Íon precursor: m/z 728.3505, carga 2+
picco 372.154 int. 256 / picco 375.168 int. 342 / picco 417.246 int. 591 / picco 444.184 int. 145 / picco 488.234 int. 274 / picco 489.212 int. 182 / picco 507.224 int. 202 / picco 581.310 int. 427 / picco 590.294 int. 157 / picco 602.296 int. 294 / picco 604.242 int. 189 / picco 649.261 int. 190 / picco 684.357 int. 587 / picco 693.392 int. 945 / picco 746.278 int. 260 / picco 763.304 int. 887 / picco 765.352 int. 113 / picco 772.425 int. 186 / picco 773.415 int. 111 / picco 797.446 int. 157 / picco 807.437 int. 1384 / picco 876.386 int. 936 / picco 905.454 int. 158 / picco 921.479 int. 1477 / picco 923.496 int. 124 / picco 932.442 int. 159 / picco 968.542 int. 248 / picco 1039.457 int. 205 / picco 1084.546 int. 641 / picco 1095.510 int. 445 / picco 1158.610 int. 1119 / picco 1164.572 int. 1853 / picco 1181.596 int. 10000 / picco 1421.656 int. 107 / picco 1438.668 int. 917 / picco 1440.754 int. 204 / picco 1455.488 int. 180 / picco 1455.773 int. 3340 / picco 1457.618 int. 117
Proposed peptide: (pyro)-QYPYNNLYLER - very high, 99%
Theoretical neutral mass: 1454.6830 Da; Precursor mass error: +2.3 ppm; Cleavages seen: 7 of 10; Organism: Mus musculus; Order not shown by the fragments: Q1-Y2, L9-R11
Peak assignments: y3 +LER 417.246, y5 +LY 693.392, y6 +N 807.437, y7 +N 921.479, y8 +Y 1084.546, y9 +P 1181.596, b3 +(pyro)-QYP 372.154, b5 +YN 649.261, b6 +N 763.304, b7 +L 876.386, b8 +Y 1039.457, y9-NH3 1164.572, b6-NH3 746.278, int. PYN 375.168, int. PYNN 489.212, int. PYNNL 602.296, int. PYNNLY 765.352

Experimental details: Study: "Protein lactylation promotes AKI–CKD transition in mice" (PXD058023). The sample was obtained from Mus musculus. The sample: material: kidney. For digestion, trypsin was used. Acquired on timsTOF Pro. Charge deconvolution was applied to those fragments whose charge was readable.